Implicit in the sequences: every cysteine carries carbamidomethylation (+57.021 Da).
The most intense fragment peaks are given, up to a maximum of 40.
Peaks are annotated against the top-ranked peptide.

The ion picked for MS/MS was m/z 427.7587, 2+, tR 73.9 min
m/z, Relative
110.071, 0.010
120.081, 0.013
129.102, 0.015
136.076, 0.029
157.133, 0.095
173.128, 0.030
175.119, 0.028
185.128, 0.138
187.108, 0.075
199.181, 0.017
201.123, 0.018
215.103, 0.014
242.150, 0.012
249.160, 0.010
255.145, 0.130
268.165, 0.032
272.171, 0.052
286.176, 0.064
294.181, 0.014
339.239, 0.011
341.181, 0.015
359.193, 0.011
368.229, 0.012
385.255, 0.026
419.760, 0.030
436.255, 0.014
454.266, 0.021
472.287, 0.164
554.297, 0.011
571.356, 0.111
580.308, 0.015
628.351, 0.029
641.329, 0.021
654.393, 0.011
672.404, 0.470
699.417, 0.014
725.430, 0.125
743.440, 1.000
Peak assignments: {"y1+": 175.119, "y2+": 272.171, "y5+": 628.351, "y2-NH3+": 255.145, "a2+": 199.181}
Possible peptides:
#1 LIEINPR	weak, 55%
#2 LIGTPTPR	very weak, 10%
#3 something else	very weak, 35%
Measured neutral mass: 853.503 Da

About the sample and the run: Organism: Homo sapiens. Tissue lysed in 5% SDS, S-Trap digestion with trypsin, nanoUPLC C18 (T3 HSS) 150 min gradient, Q Exactive HFX, data-dependent acquisition Top20. Conditions of this sample: material: brain tissue; clinical group: control. Proteolysis: trypsin. Acquired with HCD fragmentation.